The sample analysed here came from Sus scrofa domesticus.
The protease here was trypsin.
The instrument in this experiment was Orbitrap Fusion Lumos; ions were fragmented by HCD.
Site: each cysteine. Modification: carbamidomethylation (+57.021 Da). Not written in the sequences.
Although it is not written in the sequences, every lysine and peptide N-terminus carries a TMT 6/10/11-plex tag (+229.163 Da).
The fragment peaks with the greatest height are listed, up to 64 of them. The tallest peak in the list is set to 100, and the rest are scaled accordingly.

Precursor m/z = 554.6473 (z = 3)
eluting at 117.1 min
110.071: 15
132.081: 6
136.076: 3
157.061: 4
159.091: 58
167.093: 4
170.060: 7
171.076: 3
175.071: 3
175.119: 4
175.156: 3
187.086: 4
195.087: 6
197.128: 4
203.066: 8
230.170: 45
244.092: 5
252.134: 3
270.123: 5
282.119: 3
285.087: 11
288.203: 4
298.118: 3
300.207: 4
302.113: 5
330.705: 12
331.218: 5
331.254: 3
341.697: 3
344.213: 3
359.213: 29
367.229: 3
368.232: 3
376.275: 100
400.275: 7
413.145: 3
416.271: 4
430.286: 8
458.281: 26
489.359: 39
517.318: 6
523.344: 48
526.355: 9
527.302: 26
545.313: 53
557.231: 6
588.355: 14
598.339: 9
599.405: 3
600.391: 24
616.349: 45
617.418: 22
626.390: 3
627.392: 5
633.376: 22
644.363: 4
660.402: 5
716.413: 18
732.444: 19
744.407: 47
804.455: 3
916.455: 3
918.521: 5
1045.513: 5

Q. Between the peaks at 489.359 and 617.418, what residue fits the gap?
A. A difference of 128.059 is observed; it matches glutamine (Q), residue mass 128.059.

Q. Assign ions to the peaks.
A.
376.28: y1
489.36: y2
617.42: y3
732.44: y4
918.52: y5
359.21: b1
458.28: b2
545.31: b3
616.35: b4
744.41: b5
1045.51: b7
599.41: y3-H2O
600.39: y3-NH3
527.30: b3-H2O
598.34: b4-H2O
331.22: a1
430.29: a2
517.32: a3
588.36: a4
716.41: a5
244.09: int. DQ
302.11: int. WD
159.09: imm W
230.17: tag ion

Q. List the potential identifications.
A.
* EVSAQWDQLK - 99%